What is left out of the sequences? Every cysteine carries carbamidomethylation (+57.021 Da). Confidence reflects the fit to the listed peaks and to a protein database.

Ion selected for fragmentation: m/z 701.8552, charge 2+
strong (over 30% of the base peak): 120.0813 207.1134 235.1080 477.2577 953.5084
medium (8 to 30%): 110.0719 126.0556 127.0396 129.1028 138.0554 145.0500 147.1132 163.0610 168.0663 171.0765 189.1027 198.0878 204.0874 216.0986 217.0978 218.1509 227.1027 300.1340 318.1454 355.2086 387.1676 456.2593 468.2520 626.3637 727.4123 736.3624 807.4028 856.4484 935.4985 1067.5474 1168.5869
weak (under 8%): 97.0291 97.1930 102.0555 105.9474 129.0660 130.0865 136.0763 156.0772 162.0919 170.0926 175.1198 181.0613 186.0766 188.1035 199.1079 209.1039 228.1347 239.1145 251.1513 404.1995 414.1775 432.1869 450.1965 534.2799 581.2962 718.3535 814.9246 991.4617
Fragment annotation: 147.11 y1; 218.15 y2; 355.21 y3; 456.26 y4; 626.36 y6; 727.41 y7; 856.45 y8; 953.51 y9; 477.26 y9 2+; 1067.55 y10; 534.28 y10 2+; 1168.59 y11; 235.11 b2; 450.20 b4; 129.10 y1-H2O; 130.09 y1-NH3; 935.50 y9-H2O; 468.25 y9-H2O 2+; 217.10 b2-H2O; 318.15 b3-H2O; 432.19 b4-H2O; 207.11 a2; 188.10 TN-CO internal; 198.09 TN-H2O internal; 199.11 PE-CO internal; 209.10 HA internal; 216.10 TN internal; 227.10 PE internal; 239.11 TH internal; 102.06 immonium E; 110.07 immonium H; 120.08 immonium F
Assignment: FSTNPETGLTHAK [high, 99%]
Molecular formula: C61H95N17O21
Monoisotopic mass: 1401.6888 Da
Mass error: +5.0 ppm
Explained intensity: 69%
Backbone bonds with an ion: 10 of 12
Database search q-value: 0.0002
Stretches of unproven order: F1-S2, G8-L9

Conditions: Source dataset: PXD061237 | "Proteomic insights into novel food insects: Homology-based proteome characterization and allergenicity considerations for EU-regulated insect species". Dried whole insects milled to powder; heterogeneous phase digestion with trypsin after TCEP reduction and IAA alkylation; nano-HPLC C18 (short 12 min or long 92 min gradient), Q Exactive DDA top 10. Sample conditions: material: dried whole insect powder. The protein sample was treated with trypsin for digestion. The measurements were made on Q Exactive HF.